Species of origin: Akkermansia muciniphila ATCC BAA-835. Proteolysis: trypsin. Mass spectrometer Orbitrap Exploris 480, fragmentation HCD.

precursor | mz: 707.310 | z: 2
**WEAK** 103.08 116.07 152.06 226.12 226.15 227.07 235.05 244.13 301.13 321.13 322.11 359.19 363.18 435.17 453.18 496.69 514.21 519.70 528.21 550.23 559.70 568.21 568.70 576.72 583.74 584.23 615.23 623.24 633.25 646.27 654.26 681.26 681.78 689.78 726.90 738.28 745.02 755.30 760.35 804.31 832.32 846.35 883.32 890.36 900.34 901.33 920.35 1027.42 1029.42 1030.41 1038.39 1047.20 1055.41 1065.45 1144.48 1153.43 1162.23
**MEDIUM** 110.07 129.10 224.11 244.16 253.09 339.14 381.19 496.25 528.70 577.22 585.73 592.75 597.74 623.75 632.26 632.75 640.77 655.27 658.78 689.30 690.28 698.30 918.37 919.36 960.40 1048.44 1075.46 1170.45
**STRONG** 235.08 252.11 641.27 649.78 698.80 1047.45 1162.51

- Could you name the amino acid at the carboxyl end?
  Proline [P].

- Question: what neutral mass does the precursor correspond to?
  1412.605 Da, where the mass equals 2 times (m/z − 1.00728).

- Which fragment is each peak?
  252.11 b2, 649.78 b11^2, 641.27 b11-NH3^2, 1162.51 y10, 235.08 b2-NH3, 698.80 prec-NH3^2, 585.73 b10^2, 110.07 immonium H, 381.19 HDK internal, 244.16 y2, 577.22 b10-NH3^2, 919.36 b8 isotope, 1170.45 b10, 918.37 b8, 253.09 HD internal, 496.25 y4, 640.77 b11-H2O^2, 339.14 b3, 224.11 a2, 698.30 prec-H2O^2, 244.13 DK internal, 576.72 b10-H2O^2, 528.21 b9^2, 900.34 b8-H2O, 1055.41 b9, 322.11 b3-NH3, 755.30 b7, 901.33 b8-NH3, 116.07 y1, 519.70 b9-NH3^2, 1153.43 b10-NH3, 321.13 b3-H2O, 1038.39 b9-NH3, 359.19 y3, 738.28 b7-NH3, 301.13 YH internal, 453.18 b4, 654.26 b6, 226.15 y2-H2O, 435.17 b4-H2O

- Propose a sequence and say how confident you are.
  * NHSNSNTYHDKP - 0.99

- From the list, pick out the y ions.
  y1, y2, y3, y4 and y10.

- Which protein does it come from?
  Ribosomal RNA small subunit methyltransferase A (rsmA, B2UR67), residues 448 to 459.